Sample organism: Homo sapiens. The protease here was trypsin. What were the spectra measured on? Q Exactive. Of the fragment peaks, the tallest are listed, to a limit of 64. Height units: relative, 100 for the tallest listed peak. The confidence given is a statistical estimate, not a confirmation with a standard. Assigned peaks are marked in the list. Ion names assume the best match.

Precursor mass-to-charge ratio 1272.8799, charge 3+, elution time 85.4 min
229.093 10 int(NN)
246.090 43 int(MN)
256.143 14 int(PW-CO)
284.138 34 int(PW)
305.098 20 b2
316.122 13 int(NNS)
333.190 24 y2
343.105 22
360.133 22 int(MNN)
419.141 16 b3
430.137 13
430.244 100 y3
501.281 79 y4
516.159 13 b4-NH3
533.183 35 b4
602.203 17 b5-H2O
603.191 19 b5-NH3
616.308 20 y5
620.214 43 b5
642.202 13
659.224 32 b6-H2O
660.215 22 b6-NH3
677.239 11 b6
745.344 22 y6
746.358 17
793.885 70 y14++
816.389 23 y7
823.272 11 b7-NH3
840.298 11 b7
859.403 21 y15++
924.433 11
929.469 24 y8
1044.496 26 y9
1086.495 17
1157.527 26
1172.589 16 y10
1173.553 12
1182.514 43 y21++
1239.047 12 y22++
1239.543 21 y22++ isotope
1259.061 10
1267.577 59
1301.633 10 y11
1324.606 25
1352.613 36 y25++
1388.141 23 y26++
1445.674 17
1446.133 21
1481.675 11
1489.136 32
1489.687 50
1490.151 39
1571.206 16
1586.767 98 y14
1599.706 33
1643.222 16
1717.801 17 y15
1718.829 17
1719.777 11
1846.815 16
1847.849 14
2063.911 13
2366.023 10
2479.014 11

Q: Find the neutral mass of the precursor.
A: By the relation M = (m/z − 1.00728) × 3, M is 3815.618 Da.

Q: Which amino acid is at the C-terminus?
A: Lysine (K)

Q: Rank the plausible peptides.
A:
- [+42.0106]-MMNNSGYSDAGLGLGDETDEMPSTEKDLAEDAPWK (99%)

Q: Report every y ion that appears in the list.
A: y2, y3, y4, y5, y6, y7, y8, y9, y10, y11, y14, y15, y21, y22, y25 and y26.

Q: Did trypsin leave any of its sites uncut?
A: The enzyme failed to cut after K26, giving a count of 1.

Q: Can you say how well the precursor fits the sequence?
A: Computed m/z 1272.8781, giving +1.4 ppm error.

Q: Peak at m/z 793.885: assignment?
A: m/z 793.885 = y14++; the last 14 residues (PSTEKDLAEDAPWK), charge 2+.